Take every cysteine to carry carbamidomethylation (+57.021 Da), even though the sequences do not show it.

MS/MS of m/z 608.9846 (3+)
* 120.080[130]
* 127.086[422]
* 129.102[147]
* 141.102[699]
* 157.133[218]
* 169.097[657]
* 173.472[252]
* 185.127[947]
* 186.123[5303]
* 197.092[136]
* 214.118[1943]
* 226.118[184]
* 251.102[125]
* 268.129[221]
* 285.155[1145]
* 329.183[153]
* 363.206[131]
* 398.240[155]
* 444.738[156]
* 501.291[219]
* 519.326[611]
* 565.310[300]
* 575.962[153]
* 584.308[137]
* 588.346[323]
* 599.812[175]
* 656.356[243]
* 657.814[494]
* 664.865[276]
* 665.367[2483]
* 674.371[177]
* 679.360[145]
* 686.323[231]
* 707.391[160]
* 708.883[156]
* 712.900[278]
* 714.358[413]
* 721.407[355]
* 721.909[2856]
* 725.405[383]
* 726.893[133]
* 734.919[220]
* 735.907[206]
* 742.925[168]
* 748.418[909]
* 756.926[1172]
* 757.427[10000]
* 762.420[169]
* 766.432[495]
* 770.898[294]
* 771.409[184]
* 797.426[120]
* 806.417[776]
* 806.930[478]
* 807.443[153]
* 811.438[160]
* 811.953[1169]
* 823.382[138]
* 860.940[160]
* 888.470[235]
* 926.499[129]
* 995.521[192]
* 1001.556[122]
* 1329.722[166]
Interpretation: NVALLSQLYHS(+79.97)PAR(+10.01)R(+10.01)
Confidence: near certain, 99%
Competing matches: none
Modified residues: phosphorylation on S11, a heavy SILAC label on R14 and a heavy SILAC label on R15 | Chemical formula: C64[13C]12H126N17[15N]8O24P | Intensity explained: 78% | Bonds covered: 8 of 14 | Source protein: ELAV-like protein 1 (ELAVL1, Q15717) | Protein positions: 192-206 | Protein's organism: Homo sapiens
Identified fragments: {"185.127": "y1", "519.326": "y4", "686.323": "y5", "823.382": "y6", "657.814": "y10^2+", "714.358": "y11^2+", "770.898": "y12^2+", "806.417": "y13^2+", "214.118": "b2", "285.155": "b3", "398.240": "b4", "588.346": "y5-98", "725.405": "y6-98", "363.206": "y6-98^2+", "888.470": "y7-98", "444.738": "y7-98^2+", "1001.556": "y8-98", "565.310": "y9-98^2+", "1329.722": "y11-98", "665.367": "y11-98^2+", "721.909": "y12-98^2+", "757.427": "y13-98^2+", "197.092": "b2-17", "268.129": "b3-17", "186.123": "a2", "141.102": "PA-28 internal", "169.097": "PA internal", "329.183": "LSQ internal", "771.409": "y12^2+ M+1", "806.930": "y13^2+ M+1", "807.443": "y13^2+ M+2"}

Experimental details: Origin (species): Homo sapiens. Mass spectrometer used: Orbitrap Fusion.